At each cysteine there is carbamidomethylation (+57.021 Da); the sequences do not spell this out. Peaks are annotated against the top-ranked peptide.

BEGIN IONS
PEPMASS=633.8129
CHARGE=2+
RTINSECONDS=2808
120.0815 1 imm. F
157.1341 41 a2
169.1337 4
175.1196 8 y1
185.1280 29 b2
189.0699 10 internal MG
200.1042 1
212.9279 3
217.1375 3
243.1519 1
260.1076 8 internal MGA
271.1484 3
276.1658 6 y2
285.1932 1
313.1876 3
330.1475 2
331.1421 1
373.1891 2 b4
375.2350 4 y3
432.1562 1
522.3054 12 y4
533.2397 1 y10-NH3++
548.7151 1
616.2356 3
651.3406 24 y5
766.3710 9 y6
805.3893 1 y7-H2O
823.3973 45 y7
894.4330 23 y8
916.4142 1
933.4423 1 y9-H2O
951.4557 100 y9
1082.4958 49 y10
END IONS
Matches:
* ALMGAGDEFVTR [secure, 99%]
Chemical formula: C54H87N15O18S; Mass error: +3.0 ppm; Intensity explained: 93%; Cleavages seen: 10 of 11; Source protein: Acetyl-coenzyme A synthetase (acsA, Q57B76); Location: 363-374; Measured neutral mass: 1265.611 Da

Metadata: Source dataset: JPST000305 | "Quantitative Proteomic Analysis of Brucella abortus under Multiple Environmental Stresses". Sample source (organism): Brucella abortus. Experimental condition: strain: 104-M; material: cells. The sample was digested using trypsin. Spectra from Q Exactive.